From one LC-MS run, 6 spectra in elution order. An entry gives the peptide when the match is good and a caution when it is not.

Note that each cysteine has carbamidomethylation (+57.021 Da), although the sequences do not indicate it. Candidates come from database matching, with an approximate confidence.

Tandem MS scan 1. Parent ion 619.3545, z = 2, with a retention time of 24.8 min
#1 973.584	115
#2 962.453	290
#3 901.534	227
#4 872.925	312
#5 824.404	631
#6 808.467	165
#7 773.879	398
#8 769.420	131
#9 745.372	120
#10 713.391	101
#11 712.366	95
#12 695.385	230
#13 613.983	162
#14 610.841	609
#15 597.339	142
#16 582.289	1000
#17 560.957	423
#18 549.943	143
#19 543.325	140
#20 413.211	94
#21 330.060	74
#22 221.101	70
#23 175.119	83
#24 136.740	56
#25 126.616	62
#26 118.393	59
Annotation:
175.119  y1
413.211  y4-NH3
543.325  y5
610.841  p-NH3++
695.385  b6
769.420  y7
808.467  b7
Candidates:
1. RAQLPELPSAR (fairly confident, 90%)
Mass error: +0.5 ppm
Observed mass: 1236.694 Da

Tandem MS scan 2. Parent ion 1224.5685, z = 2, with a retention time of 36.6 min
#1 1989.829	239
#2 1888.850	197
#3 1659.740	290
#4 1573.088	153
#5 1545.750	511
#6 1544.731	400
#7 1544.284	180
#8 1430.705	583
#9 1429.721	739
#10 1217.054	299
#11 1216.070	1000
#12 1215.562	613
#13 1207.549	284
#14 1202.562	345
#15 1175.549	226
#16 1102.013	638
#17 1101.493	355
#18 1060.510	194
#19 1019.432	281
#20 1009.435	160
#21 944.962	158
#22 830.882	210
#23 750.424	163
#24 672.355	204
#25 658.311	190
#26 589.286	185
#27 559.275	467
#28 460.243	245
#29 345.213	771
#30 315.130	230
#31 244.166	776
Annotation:
244.166  y2
315.130  GQE internal
345.213  y3
460.243  y4
589.286  y5
1019.432  b9
1060.510  y8
1101.493  y19++
1215.562  p-H2O++
1216.070  p-NH3++
1429.721  y12
1544.731  b14
1659.740  y14
Candidates:
1. VFGQELDDDGNVVREWEDTPK (fairly confident, 90%)
Mass error: -0.7 ppm
Observed mass: 2447.122 Da

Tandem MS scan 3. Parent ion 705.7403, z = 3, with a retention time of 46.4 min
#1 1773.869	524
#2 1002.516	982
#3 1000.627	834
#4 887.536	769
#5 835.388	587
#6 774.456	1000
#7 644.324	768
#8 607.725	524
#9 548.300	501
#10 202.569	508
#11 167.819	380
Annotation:
644.324  y6
774.456  b6
887.536  b7
1000.627  b8
1002.516  y10
Candidates:
1. RLVLEYILLGSLTPDGLDK (fairly confident, 90%)
Mass error: +0.2 ppm
Observed mass: 2114.199 Da

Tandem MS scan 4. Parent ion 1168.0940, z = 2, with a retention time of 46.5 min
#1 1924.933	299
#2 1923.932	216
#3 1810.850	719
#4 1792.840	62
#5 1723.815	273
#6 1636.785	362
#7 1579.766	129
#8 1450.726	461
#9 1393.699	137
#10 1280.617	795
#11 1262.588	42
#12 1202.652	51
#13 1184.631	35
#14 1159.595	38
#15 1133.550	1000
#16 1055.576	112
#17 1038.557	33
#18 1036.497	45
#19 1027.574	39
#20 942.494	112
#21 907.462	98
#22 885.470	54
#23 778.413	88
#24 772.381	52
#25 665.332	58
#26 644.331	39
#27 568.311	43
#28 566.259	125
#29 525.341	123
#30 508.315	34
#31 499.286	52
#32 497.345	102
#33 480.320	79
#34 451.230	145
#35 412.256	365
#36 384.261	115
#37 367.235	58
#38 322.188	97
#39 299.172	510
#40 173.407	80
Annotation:
299.172  b3
322.188  y2
384.261  a4
412.256  b4
451.230  y3
497.345  a5
508.315  b5-NH3
525.341  b5
566.259  y4
665.332  y5
778.413  y6
885.470  b9
907.462  y7
942.494  b10
1027.574  a11
1036.497  y8
1038.557  b11-NH3
1055.576  b11
1133.550  y9
1184.631  b12-H2O
1202.652  b12
1280.617  y10
1393.699  y11
1450.726  y12
1579.766  y13
1636.785  y14
1723.815  y15
1792.840  y16-H2O
1810.850  y16
1923.932  y17
1924.933  y17 13C
Candidates:
1. LGQIISSGEGIFPEELVDEFR (confident, 99%)
Mass error: -0.4 ppm
Observed mass: 2334.173 Da

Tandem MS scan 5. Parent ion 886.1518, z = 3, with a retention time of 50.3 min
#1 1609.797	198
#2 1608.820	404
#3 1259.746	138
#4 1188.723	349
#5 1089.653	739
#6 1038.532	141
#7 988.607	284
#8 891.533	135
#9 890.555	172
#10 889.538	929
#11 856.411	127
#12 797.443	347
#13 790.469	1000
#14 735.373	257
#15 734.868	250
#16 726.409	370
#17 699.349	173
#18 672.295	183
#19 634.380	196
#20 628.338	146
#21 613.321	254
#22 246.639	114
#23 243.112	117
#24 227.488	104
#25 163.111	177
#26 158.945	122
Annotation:
243.112  NQ internal
613.321  b6
634.380  y6
726.409  b7
790.469  y8
797.443  b8
889.538  y9
988.607  y10
1089.653  y11
1188.723  y12
Candidates:
1. VAEALELADSGVNQAVTVVGVATTLTK (fairly confident, 90%)
Mass error: +0.2 ppm
Observed mass: 2655.434 Da

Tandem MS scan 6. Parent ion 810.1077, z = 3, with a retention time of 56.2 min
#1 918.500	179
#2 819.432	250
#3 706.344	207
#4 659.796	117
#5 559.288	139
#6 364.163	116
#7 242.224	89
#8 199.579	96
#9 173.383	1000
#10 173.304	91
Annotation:
559.288  y5
706.344  y6
819.432  y7
918.500  y8
Candidates:
1. DAVEIAQAALLAGSSLVIFPEGTR (tentative, 60%)
2. other (tentative, 40%)
Observed mass: 2427.301 Da

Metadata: This one is from Ferrimicrobium acidiphilum DSM 19497. The sample: strain: DSM 19497; material: cells. Proteins were digested with trypsin. Which instrument and fragmentation? Orbitrap Fusion and HCD.